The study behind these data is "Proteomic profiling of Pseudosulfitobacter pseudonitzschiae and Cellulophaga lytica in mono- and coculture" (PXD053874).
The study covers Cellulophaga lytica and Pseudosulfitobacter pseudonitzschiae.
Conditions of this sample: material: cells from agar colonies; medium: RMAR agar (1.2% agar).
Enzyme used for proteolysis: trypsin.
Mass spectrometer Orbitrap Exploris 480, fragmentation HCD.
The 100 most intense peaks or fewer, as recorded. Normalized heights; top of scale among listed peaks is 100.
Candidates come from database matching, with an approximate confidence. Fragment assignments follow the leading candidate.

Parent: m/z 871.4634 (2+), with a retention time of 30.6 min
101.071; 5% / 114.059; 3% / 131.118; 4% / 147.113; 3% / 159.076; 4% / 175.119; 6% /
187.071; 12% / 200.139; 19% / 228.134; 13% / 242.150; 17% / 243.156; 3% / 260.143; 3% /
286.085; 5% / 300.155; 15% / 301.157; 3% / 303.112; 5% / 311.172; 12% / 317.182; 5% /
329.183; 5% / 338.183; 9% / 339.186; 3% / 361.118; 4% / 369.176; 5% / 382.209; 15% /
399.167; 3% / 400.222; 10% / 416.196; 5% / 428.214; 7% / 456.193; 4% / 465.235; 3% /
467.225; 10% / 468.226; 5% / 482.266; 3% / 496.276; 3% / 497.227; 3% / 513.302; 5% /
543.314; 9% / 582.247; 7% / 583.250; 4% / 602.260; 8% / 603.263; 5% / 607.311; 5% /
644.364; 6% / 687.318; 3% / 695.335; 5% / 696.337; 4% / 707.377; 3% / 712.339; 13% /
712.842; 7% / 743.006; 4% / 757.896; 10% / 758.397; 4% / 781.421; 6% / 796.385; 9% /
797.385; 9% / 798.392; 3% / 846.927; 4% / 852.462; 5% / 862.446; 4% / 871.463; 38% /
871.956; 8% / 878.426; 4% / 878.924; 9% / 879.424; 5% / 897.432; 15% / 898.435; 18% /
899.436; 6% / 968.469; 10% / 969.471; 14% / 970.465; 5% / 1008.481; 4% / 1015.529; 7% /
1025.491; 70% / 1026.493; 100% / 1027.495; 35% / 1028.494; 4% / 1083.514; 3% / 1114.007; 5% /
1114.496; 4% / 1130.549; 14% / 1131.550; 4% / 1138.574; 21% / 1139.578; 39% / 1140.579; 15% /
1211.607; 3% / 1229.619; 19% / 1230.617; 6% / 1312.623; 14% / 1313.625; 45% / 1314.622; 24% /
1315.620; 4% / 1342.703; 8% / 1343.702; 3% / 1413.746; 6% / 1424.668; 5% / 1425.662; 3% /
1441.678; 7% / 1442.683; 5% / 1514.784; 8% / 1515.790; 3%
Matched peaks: 147.113 y1 | 200.139 a2 | 228.134 b2 | 300.155 internal DAL | 301.157 internal DAL M+1 | 311.172 b3-H2O | 329.183 b3 | 382.209 b4-H2O | 400.222 b4 | 496.276 b5-NH3 | 513.302 b5 | 543.314 y5 | 644.364 y6 | 707.377 y13++ | 757.896 y14++ | 758.397 y14++ M+1 | 781.421 y7 | 852.462 y8 | 862.446 parent-H2O++ | 871.463 parent++ | 1015.529 y9 | 1130.549 y10 | 1131.550 y10 M+1 | 1211.607 y11-H2O | 1229.619 y11 | 1230.617 y11 M+1 | 1342.703 y12 | 1343.702 y12 M+1 | 1413.746 y13 | 1514.784 y14 | 1515.790 y14 M+1
Interpretation: NITAIVDYAHTPDALK
Confidence in the match: 99%
Calculated mass: 1740.9046 Da
Mass error: +4.4 ppm
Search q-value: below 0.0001
From protein: UDP-N-acetylmuramoyl-L-alanyl-D-glutamate--2,6-diaminopimelate ligase (murE, F0RDS9)
Residues: 338-353